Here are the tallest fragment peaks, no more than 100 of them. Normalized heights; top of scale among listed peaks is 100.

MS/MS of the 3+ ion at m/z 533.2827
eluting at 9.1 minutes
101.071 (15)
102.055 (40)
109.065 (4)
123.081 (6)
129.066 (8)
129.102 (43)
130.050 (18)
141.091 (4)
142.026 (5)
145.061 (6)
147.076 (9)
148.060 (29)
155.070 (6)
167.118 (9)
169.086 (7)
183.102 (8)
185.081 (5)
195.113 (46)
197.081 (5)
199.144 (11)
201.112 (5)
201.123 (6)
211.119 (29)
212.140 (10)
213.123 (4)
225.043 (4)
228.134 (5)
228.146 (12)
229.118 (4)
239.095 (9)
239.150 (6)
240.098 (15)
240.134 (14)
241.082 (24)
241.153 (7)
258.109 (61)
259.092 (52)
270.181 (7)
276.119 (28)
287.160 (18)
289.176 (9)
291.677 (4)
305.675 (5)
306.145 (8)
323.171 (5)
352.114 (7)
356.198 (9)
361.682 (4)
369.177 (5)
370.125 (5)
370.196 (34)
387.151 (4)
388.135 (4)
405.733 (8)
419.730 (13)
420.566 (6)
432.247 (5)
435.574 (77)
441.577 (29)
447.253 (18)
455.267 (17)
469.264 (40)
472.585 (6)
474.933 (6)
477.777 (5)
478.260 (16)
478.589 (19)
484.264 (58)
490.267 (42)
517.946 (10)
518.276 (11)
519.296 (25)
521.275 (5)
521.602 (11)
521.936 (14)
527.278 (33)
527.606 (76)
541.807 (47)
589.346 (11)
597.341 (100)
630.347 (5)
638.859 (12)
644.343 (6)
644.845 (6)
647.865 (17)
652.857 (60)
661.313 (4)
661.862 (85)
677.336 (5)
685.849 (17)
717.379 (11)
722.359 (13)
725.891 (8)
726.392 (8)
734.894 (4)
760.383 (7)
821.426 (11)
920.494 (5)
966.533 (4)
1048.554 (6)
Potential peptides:
1. ARPREEVVQKEQE [99%]
Error: +2.7 ppm; Matched intensity: 51%; Bond coverage: 9 of 12; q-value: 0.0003; Observed mass: 1596.826 Da
Peak assignments:
m/z 101.071: imm(Q)
m/z 102.055: imm(E)
m/z 130.050: y1-18
m/z 148.060: y1
m/z 199.144: internal-VV
m/z 201.123: internal-EV-28
m/z 211.119: b2-17
m/z 228.134: internal-VQ
m/z 228.146: b2
m/z 229.118: internal-EV
m/z 241.153: b4^2
m/z 258.109: y2-18
m/z 259.092: y2-17
m/z 276.119: y2
m/z 305.675: b5^2
m/z 361.682: b6-17^2
m/z 370.196: b6^2
m/z 387.151: y3-18
m/z 388.135: y3-17
m/z 419.730: b7^2
m/z 469.264: b8^2
m/z 527.278: parent-18^3
m/z 527.606: parent-17^3
m/z 597.341: b10^2
m/z 652.857: b11-18^2
m/z 661.313: y5
m/z 661.862: b11^2
m/z 677.336: y11-17^2
m/z 685.849: y11^2
m/z 717.379: b12-17^2
m/z 722.359: b6-17
m/z 725.891: b12^2
m/z 726.392: b12^2 iso1
m/z 760.383: y6
m/z 821.426: b7-17
m/z 920.494: b8-17
m/z 1048.554: b9-17

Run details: The sample was prepared from Mus musculus. Sample details: material: brain; strain: C57BL/KS; genotype: Lepr db/+; health: lean control; time: age 15 weeks. No protease digestion was performed before the peptides were measured. Fragmentation was done with HCD.